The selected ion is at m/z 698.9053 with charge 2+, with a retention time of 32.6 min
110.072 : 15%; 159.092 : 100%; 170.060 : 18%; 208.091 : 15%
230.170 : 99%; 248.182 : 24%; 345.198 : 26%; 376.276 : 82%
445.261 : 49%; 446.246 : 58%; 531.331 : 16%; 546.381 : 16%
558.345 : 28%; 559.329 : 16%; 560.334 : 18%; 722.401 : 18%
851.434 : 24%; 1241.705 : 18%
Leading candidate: [TMT6plex]-DTLYEAVK[TMT6plex]
Estimated confidence: 0.99
Error: -3.9 ppm; Share of listed intensity explained: 56%; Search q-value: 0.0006; Protein: Large ribosomal subunit protein uL1 (rpl10a, Q6PC69); Residues the ladder does not order: A6-V7
Fragment ions:
110.072 : 15% [?]; 159.092 : 100% [?]; 170.060 : 18% [?]; 208.091 : 15% [?]
230.170 : 99% [intact tag]; 248.182 : 24% [?]; 345.198 : 26% [b(1)]; 376.276 : 82% [y(1)]
445.261 : 49% [?]; 446.246 : 58% [b(2)]; 531.331 : 16% [a(3)]; 546.381 : 16% [y(3)]
558.345 : 28% [?]; 559.329 : 16% [b(3)]; 560.334 : 18% [?]; 722.401 : 18% [b(4)]
851.434 : 24% [b(5)]; 1241.705 : 18% [?]

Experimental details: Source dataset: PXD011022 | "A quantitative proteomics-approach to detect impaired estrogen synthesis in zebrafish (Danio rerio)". This sample is of Danio rerio origin. Sample details: material: liver; time: 21 days exposure. Digestion of the proteins employed trypsin. These spectra were measured on Q Exactive.